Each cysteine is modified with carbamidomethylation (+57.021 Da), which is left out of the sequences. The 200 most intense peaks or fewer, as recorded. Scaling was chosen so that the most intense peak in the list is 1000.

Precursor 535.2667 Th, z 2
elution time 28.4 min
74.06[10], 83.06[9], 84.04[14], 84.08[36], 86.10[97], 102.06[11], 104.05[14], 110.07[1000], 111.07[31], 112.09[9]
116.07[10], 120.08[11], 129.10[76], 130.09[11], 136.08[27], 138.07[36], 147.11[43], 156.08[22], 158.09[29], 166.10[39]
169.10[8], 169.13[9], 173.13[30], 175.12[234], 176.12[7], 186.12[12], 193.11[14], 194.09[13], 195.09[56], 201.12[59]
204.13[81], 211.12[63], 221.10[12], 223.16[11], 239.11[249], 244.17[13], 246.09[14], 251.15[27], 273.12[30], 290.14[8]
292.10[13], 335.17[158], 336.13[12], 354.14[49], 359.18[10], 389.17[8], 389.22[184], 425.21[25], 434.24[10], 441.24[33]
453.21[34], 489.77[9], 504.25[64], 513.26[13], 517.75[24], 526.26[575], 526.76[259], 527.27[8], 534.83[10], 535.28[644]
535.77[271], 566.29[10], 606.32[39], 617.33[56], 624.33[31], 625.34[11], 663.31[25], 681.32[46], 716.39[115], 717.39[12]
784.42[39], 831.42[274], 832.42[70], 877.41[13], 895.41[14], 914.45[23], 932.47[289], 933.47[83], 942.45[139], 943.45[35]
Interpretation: HTDVIDVDR
ID confidence: secure
Runners-up: none in contention
Modifications: none
Elemental formula: C44H72N14O17
Precursor mass error: -1.1 ppm
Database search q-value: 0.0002
Observed mass: 1068.519 Da
Residues the ladder does not order: none
Peak annotations:
ion	m/z
immonium T	74.06
immonium L/I	86.10
immonium H	110.07
immonium H isotope	111.07
immonium R-NH3	112.09
y1-NH3	158.09
y1	175.12
y1 isotope	176.12
a2	211.12
b2-H2O	221.10
b2	239.11
y2-NH3	273.12
y2	290.14
b3-H2O	336.13
b3	354.14
y3	389.22
a4	425.21
b4	453.21
y4	504.25
precursor-H2O^2	526.26
precursor-H2O^2 isotope	526.76
precursor-H2O^2 2nd isotope	527.27
b5	566.29
y5	617.33
b6-H2O	663.31
b6	681.32
y6	716.39
y6 isotope	717.39
y7	831.42
y7 isotope	832.42
b8-H2O	877.41
b8	895.41
y8	932.47
y8 isotope	933.47

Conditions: Sample: Methylocystis hydrogenophila. The sample: strain: SC2; material: cells. Protein cleavage by trypsin. Tandem mass spectra were obtained on Q Exactive.